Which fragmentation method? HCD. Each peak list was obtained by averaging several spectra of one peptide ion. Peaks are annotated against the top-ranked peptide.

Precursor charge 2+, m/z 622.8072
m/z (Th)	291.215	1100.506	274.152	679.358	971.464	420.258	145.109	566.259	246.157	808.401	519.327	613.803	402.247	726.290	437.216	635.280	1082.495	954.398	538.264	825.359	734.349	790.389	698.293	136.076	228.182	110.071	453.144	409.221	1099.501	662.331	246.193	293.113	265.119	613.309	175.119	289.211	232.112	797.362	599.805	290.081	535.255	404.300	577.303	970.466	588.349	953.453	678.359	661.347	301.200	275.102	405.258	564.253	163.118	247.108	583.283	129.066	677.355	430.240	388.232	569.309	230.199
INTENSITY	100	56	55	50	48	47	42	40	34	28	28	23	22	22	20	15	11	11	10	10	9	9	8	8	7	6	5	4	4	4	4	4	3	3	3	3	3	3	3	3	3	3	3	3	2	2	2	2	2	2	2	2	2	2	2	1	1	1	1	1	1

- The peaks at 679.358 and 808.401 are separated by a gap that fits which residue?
  The observed gap, 129.043, agrees with the residue mass of glutamate (E), 129.043.

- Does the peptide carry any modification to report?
  Yes, this peptide has an iTRAQ 4-plex tag on the N-terminus, carbamidomethylation on C4 and an iTRAQ 4-plex tag on K7.

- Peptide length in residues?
  Residues: 7.

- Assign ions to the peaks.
  y1+ (291.215); y2+ (420.258); y3+ (519.327); y4+ (679.358); y5+ (808.401); y6+ (971.464); b1+ (274.152); b2+ (437.216); b3+ (566.259); b4+ (726.290); b5+ (825.359); b6+ (954.398); y2-H2O+ (402.247); y4-H2O+ (661.347); y4-NH3+ (662.331); y5-H2O+ (790.389); y6-H2O+ (953.453); a1+ (246.157); a2+ (409.221); a3+ (538.264); a4+ (698.293); a5+ (797.362); prec-H2O++ (613.803); int. YE-CO (265.119); int. YE-H2O (275.102); int. EC[Carbamidomethyl] (290.081); int. YE (293.113); int. YEC[Carbamidomethyl] (453.144); immonium Y (136.076); cleaved tag (145.109)

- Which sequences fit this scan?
  [iTRAQ4plex]-EYEC[Carbamidomethyl]VEK[iTRAQ4plex]
How sure: 0.99